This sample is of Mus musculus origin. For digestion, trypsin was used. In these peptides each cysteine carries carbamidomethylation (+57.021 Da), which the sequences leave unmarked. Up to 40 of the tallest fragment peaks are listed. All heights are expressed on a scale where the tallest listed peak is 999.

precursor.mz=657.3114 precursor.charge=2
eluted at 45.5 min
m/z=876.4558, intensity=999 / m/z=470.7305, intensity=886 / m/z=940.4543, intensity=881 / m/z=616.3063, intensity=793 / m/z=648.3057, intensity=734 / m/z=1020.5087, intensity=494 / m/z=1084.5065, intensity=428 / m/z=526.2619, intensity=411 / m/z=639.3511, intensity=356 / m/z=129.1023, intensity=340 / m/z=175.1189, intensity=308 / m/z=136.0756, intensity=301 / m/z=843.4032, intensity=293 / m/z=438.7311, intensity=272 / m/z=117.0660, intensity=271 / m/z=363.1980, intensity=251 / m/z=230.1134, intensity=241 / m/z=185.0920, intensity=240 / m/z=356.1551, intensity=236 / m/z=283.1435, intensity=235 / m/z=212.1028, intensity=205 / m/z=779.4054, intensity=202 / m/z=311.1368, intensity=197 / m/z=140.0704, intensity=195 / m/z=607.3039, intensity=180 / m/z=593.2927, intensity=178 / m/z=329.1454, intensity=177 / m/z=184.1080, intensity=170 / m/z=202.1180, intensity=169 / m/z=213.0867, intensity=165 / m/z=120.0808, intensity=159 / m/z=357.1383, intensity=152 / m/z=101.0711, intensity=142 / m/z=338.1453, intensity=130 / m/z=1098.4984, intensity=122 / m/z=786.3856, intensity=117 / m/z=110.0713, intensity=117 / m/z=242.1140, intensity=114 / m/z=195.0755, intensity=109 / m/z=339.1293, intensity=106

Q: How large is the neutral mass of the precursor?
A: 1312.608 Da = 2 × (m/z − 1.00728).

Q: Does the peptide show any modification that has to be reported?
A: Yes. To report: oxidation on M7.

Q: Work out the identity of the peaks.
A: 175.1189 y1; 363.1980 y3; 526.2619 y4; 639.3511 y5; 786.3856 y6; 843.4032 y7; 940.4543 y8; 470.7305 y8 2+; 1084.5065 y10; 230.1134 b2; 779.4054 y7-CH4SO; 876.4558 y8-CH4SO; 438.7311 y8-CH4SO 2+; 1020.5087 y10-CH4SO; 212.1028 b2-H2O; 213.0867 b2-NH3; 356.1551 b4-H2O; 357.1383 b4-NH3; 101.0711 a1; 202.1180 a2; 648.3057 parent-H2O 2+; 185.0920 internal-SP; 242.1140 internal-GSP; 136.0756 Imm-Y

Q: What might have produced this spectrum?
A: QTGSPGM[+15.9949]IYSTR [near certain]

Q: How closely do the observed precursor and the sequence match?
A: The deviation from the calculated m/z of 657.3114 is +0.1 ppm.

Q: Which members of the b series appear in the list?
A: b2.